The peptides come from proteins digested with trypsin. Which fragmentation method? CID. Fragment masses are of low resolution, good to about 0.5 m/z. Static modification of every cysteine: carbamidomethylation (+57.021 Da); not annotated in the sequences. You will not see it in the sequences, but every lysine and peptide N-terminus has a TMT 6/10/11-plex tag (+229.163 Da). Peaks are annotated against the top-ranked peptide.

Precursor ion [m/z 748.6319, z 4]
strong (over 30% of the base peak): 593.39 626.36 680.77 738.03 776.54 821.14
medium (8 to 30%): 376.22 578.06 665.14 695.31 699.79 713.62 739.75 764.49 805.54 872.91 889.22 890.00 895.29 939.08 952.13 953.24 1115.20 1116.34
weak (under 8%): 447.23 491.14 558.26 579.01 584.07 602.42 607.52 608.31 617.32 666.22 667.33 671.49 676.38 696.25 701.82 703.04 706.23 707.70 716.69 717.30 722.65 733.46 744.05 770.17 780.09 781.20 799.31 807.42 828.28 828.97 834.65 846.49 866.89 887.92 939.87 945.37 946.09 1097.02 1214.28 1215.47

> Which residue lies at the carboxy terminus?
K (lysine).

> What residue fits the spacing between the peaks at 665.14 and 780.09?
Gap of 114.95 observed, consistent with residue mass 115.03 for aspartate (D).

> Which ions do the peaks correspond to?
376.22 y1+
491.14 y2+
578.06 y3+
579.01 y3+ isotope
593.39 b16+++
607.52 y9++
626.36 b17+++
665.14 y4+
666.22 y4+ isotope
680.77 b18+++
699.79 b19+++
707.70 b13++
738.03 b20+++
764.49 b14++
776.54 b21+++
780.09 y5+
781.20 y5+ isotope
805.54 b22+++
821.14 b15++
846.49 y14++
872.91 b24+++
889.22 b7+ or b16++
895.29 y6+
939.08 b17++
952.13 y7+
953.24 y7+ isotope
1115.20 y8+
1214.28 y9+
1215.47 y9+ isotope

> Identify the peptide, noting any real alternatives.
TSPTSGEGTRPGGIIHVYGDDSSDK
Probability correct: 0.99